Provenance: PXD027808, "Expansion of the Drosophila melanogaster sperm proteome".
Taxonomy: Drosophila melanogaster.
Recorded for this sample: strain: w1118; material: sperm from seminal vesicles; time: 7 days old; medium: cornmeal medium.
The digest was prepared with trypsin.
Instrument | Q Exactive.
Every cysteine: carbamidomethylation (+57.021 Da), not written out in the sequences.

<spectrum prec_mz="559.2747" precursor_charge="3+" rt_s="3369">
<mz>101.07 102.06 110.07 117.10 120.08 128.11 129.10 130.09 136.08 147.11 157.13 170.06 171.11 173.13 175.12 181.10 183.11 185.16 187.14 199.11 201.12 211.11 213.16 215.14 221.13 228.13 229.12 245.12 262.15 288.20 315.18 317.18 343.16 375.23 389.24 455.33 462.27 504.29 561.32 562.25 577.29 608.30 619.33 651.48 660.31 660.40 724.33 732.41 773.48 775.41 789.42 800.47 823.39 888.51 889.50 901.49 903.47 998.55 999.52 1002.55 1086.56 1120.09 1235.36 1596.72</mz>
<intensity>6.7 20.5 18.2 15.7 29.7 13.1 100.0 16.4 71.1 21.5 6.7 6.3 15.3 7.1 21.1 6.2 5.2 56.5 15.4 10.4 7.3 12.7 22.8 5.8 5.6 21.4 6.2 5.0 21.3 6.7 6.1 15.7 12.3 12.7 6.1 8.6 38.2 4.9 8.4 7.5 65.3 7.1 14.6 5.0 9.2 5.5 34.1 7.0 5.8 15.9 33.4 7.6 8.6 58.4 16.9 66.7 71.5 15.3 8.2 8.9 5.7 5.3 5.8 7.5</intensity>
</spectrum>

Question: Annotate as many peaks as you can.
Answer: y1 (175.12), y2 (262.15), y3 (375.23), y4 (462.27), y5 (577.29), y6 (724.33), b7 (789.42), y2-NH3 (245.12), y7-CH4SO (823.39), int. PTFSE (562.25), imm E (102.06), imm F (120.08), imm Y (136.08)

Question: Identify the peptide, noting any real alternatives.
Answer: KVPTFSEYM[+15.9949]DSISR - probable
Probably co-isolated: VQDLVEATLK (2+), giving y1 (147.11), b2 (228.13), b3 (343.16), y5 (561.32), y7 (773.48), y8 (888.51)